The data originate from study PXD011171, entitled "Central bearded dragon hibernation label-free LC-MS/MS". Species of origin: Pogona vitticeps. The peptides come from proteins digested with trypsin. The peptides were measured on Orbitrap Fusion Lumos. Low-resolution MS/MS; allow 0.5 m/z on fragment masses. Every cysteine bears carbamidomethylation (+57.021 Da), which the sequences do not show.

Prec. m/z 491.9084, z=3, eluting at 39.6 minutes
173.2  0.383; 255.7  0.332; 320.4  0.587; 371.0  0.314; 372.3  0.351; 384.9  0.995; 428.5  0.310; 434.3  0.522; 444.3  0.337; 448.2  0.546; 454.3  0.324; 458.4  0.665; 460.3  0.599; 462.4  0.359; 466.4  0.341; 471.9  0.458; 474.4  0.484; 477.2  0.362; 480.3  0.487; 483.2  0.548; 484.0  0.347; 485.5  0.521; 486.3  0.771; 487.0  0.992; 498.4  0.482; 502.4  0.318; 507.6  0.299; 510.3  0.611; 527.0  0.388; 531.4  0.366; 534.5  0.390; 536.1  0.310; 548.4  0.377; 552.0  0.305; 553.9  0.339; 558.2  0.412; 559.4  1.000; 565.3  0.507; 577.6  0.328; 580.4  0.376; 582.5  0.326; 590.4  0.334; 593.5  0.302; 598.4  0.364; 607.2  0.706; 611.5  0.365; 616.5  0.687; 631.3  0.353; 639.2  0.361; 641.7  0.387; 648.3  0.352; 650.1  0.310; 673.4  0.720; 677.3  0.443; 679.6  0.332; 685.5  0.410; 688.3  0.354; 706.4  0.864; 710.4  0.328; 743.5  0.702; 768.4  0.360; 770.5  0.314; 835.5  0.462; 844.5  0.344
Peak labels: 460.3 y4, 559.4 y5, 706.4 y6, 835.5 y7, 510.3 b4, 768.4 b6, 384.9 b6^2, 458.4 b7^2, 507.6 b8^2
Peptide call: RSEHEEFVEVGR (high)
Mods: none | Molecular formula: C62H96N20O22 | Monoisotopic mass: 1472.7008 Da | Intensity explained: 20% | Species: Pogona vitticeps | Neutral mass: 1472.703 Da | Order not shown by the fragments: R1-H4, E9-R12